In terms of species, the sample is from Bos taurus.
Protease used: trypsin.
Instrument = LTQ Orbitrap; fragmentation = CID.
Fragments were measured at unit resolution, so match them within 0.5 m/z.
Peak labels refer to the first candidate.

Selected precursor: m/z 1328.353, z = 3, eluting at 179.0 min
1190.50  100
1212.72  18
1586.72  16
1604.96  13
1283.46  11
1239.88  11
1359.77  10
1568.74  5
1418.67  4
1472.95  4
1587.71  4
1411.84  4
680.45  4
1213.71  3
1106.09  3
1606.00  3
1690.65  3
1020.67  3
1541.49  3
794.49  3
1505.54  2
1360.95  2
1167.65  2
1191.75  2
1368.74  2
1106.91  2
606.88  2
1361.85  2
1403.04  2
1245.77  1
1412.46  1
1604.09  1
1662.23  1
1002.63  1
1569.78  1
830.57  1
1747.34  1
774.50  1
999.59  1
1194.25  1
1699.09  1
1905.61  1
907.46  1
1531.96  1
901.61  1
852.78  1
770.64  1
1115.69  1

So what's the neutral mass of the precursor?
3982.037 Da [(m/z − 1.00728) × 3].

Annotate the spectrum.
1212.72: y10
1359.77: y11
680.45: y11++
1472.95: y12
1106.09: y19++
1190.50: y21++
1239.88: y22++
1283.46: y23++
1411.84: y26++
1690.65: y31++
1418.67: b13
1505.54: b14
1604.96: b15
1586.72: b15-H2O
1213.71: y10 M+1
1360.95: y11 M+1
1587.71: b15-H2O M+1
1606.00: b15 M+1

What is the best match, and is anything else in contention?
FEDVLGLEEESLGSVPAPAC(cam)ALLLLFPLTAQHENFR
Conf.: confident, 99%